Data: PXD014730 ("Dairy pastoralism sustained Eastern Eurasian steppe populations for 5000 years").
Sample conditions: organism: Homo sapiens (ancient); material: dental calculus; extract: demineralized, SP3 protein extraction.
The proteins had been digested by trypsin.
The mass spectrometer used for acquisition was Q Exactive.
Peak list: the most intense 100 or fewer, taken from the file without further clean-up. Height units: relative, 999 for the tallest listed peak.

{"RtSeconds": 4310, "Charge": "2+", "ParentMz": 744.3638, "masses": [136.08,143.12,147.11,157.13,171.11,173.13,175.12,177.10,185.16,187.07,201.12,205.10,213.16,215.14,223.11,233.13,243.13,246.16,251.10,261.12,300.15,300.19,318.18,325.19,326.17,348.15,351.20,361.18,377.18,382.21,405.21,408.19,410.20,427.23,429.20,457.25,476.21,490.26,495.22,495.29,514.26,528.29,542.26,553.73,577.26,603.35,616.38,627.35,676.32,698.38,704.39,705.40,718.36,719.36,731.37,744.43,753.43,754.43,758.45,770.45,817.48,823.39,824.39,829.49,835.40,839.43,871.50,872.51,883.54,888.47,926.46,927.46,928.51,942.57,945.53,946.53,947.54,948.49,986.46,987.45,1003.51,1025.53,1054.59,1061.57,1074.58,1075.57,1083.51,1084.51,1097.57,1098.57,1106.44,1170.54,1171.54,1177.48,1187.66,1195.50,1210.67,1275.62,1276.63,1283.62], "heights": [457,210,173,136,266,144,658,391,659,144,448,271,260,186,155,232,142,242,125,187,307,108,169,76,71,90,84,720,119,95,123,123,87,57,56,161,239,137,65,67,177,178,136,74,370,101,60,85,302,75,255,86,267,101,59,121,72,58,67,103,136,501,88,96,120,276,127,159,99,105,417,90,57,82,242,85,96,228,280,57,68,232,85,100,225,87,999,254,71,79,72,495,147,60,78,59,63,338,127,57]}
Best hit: GFISPYFVTDADR
Confidence: 99%
Also possible: none
Molecular formula: C69H98N16O21; Matched intensity: 38%; Cleavages seen: 10 of 12; Residues whose order the peaks leave open: G1-F2, A11-D12
Marked peaks:
136.08 → immonium Y
175.12 → y1
177.10 → a2
205.10 → b2
318.18 → b3
348.15 → SPY internal
361.18 → y3
405.21 → b4
408.19 → PYF internal
476.21 → y4
495.22 → SPYF internal
542.26 → y9++
577.26 → y5
676.32 → y6
823.39 → y7
824.39 → y7 iso1
986.46 → y8
987.45 → y8 iso1
1083.51 → y9
1084.51 → y9 iso1
1170.54 → y10
1171.54 → y10 iso1
1283.62 → y11